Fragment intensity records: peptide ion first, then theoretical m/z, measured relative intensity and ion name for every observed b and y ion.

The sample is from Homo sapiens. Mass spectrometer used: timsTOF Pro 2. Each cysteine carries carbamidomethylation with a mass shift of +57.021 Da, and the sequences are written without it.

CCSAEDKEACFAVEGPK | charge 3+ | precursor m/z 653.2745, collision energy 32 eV
321.069[38][b2]  408.101[100][b3]  490.676[36][b8^2+]  529.298[56][y5]
554.261[57][y10^2+]  600.335[63][y6]  618.308[69][y11^2+]  740.343[57][y13^2+]
747.404[50][y7]  775.861[74][y14^2+]  819.377[69][y15^2+]  899.393[74][y16^2+]
907.434[37][y8]  978.471[22][y9]  1051.382[61][b9]  1107.514[40][y10]
1235.609[17][y11]

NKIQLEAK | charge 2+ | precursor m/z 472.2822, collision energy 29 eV
218.150[26][y2]  347.193[26][y3]  356.229[33][b3]  460.277[25][y4]
484.288[43][b4]  588.335[30][y5]  597.372[20][b5]  701.419[100][y6]
726.414[35][b6]  797.452[32][b7]  829.514[36][y7]

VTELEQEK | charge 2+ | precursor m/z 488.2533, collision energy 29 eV
276.155[24][y2]  330.166[17][b3]  404.214[50][y3]  443.250[23][b4]
533.257[62][y4]  646.341[50][y5]  775.383[86][y6]  876.431[100][y7]

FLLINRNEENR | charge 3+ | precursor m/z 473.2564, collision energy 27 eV
261.160[9][b2]  289.162[11][y2]  418.204[16][y3]  436.261[10][b7^2+]
466.221[11][y7^2+]  487.328[13][b4]  522.763[27][y8^2+]  547.247[10][y4]
579.305[100][y9^2+]  635.847[13][y10^2+]  661.290[19][y5]  817.391[6][y6]
931.434[5][y7]

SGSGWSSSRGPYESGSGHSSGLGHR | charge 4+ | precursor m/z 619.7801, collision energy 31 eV
369.199[26][y3]  475.210[63][b10^2+]  539.305[42][y5]  562.226[45][b6]
626.337[43][y6]  713.369[100][y7]  764.350[40][y15^2+]  792.861[44][y16^2+]
850.428[34][y8]  882.372[54][b18^2+]  1338.571[7][b13]

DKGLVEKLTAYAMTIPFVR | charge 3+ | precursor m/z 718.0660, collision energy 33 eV
244.129[60][b2]  274.187[65][y2]  414.235[29][b4]  513.303[84][b5]
518.309[92][y4]  528.308[81][b10^2+]  609.840[60][b11^2+]  631.393[31][y5]
642.346[43][b6]  645.359[54][b12^2+]  732.440[100][y6]  761.403[78][b14^2+]
863.481[61][y7]  866.471[30][b16^2+]  869.982[43][y15^2+]  934.518[66][y8]
955.034[75][y17^2+]  984.572[57][b9]  1055.609[18][b10]  1097.581[32][y9]
1218.673[51][b11]  1289.710[39][b12]

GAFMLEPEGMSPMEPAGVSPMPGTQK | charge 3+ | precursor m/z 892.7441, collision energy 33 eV
407.175[33][b4]  423.213[58][y8^2+]  520.259[38][b5]  530.293[66][y5]
585.303[100][y12^2+]  649.301[17][b6]  758.387[26][y7]  763.871[62][y15^2+]
807.387[7][y16^2+]  845.419[37][y8]  875.397[12][b8]  1001.508[27][y10]
1014.465[54][y20^2+]  1150.491[17][b11]  1507.627[29][b14]

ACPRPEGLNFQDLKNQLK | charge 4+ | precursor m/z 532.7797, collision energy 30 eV
232.075[5][b2]  260.197[46][y2]  372.242[27][y6^2+]  388.255[30][y3]
441.219[38][b8^2+]  502.298[37][y4]  567.319[28][y9^2+]  582.282[32][b5]
624.341[51][y10^2+]  630.393[72][y5]  709.394[26][y12^2+]  743.477[21][y6]
768.346[17][b7]  822.441[19][y14^2+]  858.504[100][y7]  881.430[32][b8]
986.563[19][y8]  995.473[23][b9]

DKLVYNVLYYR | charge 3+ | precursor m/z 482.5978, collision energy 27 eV
338.182[31][y2]  357.203[20][y5^2+]  357.213[24][b3]  367.198[14][b6^2+]
456.282[19][b4]  501.246[100][y3]  614.330[56][y4]  619.345[26][b5]
713.398[19][y5]  733.388[17][b6]  827.441[13][y6]  832.456[12][b7]
990.504[4][y7]

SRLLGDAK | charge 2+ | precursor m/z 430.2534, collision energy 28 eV
218.150[13][y2]  244.140[7][b2]  333.177[12][y3]  357.224[10][b3]
390.198[2][y4]  470.309[9][b4]  503.282[1][y5]  527.330[17][b5]
616.366[12][y6]  642.357[100][b6]  713.394[7][b7]

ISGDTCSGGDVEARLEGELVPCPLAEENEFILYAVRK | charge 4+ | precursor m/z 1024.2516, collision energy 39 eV
373.172[55][b4]  473.319[85][y4]  634.250[87][b6]  636.383[62][y5]
749.467[65][y6]  778.304[39][b8]  835.325[60][b9]  862.551[44][y7]
896.486[52][y15^2+]  917.400[67][b18^2+]  973.942[51][b19^2+]  1023.476[22][b20^2+]
1025.027[100][y17^2+]  1074.562[31][y18^2+]  1131.104[19][y19^2+]  1152.018[60][b22^2+]
1224.136[68][y21^2+]  1252.705[12][y10]

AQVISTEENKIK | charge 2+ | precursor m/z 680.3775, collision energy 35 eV
200.103[100][b2]  299.171[84][b3]  412.255[56][b4]  631.377[39][y5]
760.420[17][y6]  861.468[46][y7]  948.500[91][y8]  1061.584[20][y9]
1100.558[24][b10]  1160.652[35][y10]

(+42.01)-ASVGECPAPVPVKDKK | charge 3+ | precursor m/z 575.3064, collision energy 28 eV
275.208[56][y2]  300.155[29][b3]  357.177[85][b4]  357.729[54][y6^2+]
390.235[24][y3]  486.219[37][b5]  491.308[68][y9^2+]  518.330[52][y4]
539.835[80][y10^2+]  617.398[20][y5]  619.850[71][y11^2+]  646.250[34][b6]
684.371[47][y12^2+]  712.882[100][y13^2+]  714.451[79][y6]  762.416[57][y14^2+]
805.932[42][y15^2+]  910.572[40][y8]  981.609[35][y9]  1078.662[59][y10]
1238.693[22][y11]

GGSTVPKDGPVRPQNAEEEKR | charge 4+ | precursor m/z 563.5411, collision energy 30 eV
303.214[39][y2]  402.198[43][b5]  432.257[26][y3]  499.251[28][b6]
550.770[56][y9^2+]  561.299[84][y4]  627.346[25][b7]  678.355[100][y11^2+]
690.342[58][y5]  726.881[95][y12^2+]  755.392[39][y13^2+]  799.394[31][b9]
812.906[27][y14^2+]  875.422[30][y7]  910.450[21][b18^2+]  925.479[31][y16^2+]
1003.480[19][y8]